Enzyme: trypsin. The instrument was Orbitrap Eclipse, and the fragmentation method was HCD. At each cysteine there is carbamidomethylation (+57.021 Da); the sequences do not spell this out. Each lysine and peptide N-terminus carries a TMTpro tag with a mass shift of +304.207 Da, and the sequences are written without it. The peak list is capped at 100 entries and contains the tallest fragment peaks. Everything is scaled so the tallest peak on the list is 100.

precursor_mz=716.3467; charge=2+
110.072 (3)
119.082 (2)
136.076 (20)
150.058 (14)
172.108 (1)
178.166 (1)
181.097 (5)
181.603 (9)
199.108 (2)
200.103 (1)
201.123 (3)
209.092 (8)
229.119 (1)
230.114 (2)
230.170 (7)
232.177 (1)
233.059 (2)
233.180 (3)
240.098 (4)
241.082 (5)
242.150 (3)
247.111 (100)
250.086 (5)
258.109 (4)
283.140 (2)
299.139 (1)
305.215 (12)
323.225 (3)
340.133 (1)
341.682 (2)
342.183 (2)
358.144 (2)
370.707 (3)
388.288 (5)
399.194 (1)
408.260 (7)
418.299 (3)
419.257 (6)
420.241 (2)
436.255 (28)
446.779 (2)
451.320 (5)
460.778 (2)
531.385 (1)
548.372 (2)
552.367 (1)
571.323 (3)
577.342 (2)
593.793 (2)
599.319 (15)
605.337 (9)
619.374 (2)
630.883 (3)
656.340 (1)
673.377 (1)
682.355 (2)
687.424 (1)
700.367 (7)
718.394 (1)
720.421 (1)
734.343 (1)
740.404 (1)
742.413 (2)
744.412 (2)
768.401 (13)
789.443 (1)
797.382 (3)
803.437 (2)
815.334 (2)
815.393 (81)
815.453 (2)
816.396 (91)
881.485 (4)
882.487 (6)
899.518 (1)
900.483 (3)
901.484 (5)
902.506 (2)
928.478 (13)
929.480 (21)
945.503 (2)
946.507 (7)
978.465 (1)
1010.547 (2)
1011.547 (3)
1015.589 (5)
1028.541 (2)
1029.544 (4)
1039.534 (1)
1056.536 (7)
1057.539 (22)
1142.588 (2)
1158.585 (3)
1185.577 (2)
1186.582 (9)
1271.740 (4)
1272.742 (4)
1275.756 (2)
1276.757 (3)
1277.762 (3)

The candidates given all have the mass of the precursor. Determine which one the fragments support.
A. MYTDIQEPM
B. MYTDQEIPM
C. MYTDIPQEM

Option A. Tally of matched b and y ions: 9 for A, 7 for B and 6 for C.

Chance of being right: 99%
Fragment annotation: 150.058 y1; 247.111 y2; 436.255 b1; 599.319 b2; 700.367 b3; 815.393 b4; 928.478 b5; 1056.536 b6; 1185.577 b7; 358.144 y3-H2O; 682.355 b3-H2O; 797.382 b4-H2O; 408.260 a1; 571.323 a2; 900.483 a5; 1028.541 a6; 201.123 DI-CO internal; 229.119 DI internal; 230.114 QE-CO internal; 240.098 QE-H2O internal; 242.150 IQ internal; 258.109 QE internal; 136.076 imm(Y); 305.215 whole tag